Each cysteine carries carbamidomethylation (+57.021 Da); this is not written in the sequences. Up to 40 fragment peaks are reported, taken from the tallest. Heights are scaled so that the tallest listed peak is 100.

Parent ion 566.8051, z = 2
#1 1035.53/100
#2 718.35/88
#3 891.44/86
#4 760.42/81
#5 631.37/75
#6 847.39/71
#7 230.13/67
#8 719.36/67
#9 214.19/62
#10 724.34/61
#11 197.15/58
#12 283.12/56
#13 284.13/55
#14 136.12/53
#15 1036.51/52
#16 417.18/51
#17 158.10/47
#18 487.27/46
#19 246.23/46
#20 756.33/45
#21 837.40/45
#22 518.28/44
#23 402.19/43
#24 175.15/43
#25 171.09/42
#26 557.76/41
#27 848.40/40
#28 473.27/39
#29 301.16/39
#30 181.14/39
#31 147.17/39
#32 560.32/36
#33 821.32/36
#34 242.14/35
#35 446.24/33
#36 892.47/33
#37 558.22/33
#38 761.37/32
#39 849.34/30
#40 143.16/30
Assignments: 147.17 -> y1; 246.23 -> y2; 446.24 -> y4; 560.32 -> y5; 631.37 -> y6; 760.42 -> y7; 891.44 -> y8; 242.14 -> b2; 214.19 -> a2; 557.76 -> precursor-H2O++; 761.37 -> y7 iso1; 892.47 -> y8 iso1
Matches:
* QLMEANSIVK: 0.99
Calculated monoisotopic mass: 1131.5958 Da
Precursor mass error: -0.1 ppm
Matched intensity: 30%
Backbone bonds with an ion: 7 of 9
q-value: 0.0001
Source protein: 3'-5' exonuclease (Tery_1621, Q115C4)
Neutral mass: 1131.596 Da

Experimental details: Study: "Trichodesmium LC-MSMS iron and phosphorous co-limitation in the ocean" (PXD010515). The biological material was derived from Trichodesmium erythraeum IMS101. Sample conditions: strain: IMS101. The digestion used trypsin. The instrument in this experiment was Orbitrap Fusion. MS2 resolution: low (0.5 m/z tolerance).